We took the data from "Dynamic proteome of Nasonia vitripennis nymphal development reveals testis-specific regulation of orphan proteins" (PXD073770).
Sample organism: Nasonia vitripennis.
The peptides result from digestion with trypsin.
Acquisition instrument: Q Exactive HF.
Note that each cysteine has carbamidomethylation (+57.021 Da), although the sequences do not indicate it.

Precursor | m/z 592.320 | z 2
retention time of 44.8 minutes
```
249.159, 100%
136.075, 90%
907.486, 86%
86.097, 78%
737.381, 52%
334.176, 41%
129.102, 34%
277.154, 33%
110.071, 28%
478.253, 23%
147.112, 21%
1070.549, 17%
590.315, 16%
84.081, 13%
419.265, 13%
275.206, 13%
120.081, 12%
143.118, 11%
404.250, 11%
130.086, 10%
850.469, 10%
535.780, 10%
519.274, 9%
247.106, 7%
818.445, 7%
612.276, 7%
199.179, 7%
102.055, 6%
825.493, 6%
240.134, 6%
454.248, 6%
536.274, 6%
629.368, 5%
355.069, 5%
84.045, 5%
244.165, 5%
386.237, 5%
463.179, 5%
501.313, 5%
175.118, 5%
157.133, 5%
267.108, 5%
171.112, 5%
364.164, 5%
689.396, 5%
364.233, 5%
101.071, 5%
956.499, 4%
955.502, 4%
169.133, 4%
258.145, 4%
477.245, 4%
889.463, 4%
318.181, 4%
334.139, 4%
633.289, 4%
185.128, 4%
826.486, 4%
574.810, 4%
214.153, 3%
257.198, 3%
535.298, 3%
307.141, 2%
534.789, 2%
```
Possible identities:
1. LYGIFADEKK (very high)
Matched intensity: 78%; Bonds covered: 9 of 9; Precursor neutral mass: 1182.625 Da
Labelled peaks: y1 = 147.112 | y2 = 275.206 | y3 = 404.250 | y4 = 519.274 | y5 = 590.315 | y6 = 737.381 | y7 = 850.469 | y8 = 907.486 | y8++ = 454.248 | y9 = 1070.549 | y9++ = 535.780 | b2 = 277.154 | b3 = 334.176 | y1-H2O = 129.102 | y1-NH3 = 130.086 | y2-H2O = 257.198 | y3-H2O = 386.237 | a2 = 249.159 | GI-CO internal = 143.118 | GI internal = 171.112 | EK-H2O internal = 240.134 | EK internal = 258.145 | GIF internal = 318.181 | FAD internal = 334.139 | FADE internal = 463.179 | immonium E-H2O = 84.045 | immonium K-NH3 = 84.081 | immonium L/I = 86.097 | immonium E = 102.055 | immonium F = 120.081 | immonium Y = 136.075